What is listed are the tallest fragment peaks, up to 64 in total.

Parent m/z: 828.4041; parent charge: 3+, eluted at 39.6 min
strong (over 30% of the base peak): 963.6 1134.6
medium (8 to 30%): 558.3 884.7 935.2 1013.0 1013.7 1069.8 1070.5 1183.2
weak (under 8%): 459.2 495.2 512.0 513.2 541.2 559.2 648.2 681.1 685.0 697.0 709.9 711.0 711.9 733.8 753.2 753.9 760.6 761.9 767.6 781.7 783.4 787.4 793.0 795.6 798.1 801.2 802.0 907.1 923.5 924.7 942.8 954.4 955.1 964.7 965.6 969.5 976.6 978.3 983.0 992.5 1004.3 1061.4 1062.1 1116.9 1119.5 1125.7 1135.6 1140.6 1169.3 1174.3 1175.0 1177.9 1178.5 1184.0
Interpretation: [Carbamidomethyl]-ASENVGTYVSWYQQKPEQSPK [medium]
Interpreted peaks: {"y11 2+": 709.9, "y14 2+": 884.7, "y15 2+": 935.2, "y16 2+": 963.6, "y18 2+": 1070.5, "y19 2+": 1134.6, "b5": 558.3, "y7-H2O": 795.6, "y19-H2O 2+": 1125.7, "b17 2+ or y17 2+": 1013.0, "b5 iso1": 559.2}

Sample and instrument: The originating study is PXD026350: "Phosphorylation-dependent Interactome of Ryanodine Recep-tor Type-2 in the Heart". Species of origin: Mus musculus. The study maps proteins that bind the cardiac ryanodine receptor RyR2 in mouse ventricles and asks how phosphorylation at serine 2814 changes these interactions. Wild-type ventricular lysates were pulled down with anti-RyR2 antibody, IgG isotype control or beads only. Parallel anti-RyR2 pull-downs were done from wild-type, S2814A (non-phosphorylatable) and S2814D (phosphomimetic) knock-in mice. Recorded for this sample: material: heart ventricle lysate. enzyme=trypsin. How were the spectra acquired? On LTQ Orbitrap Discovery, using CID. The fragment scans are low resolution (about ±0.5 m/z).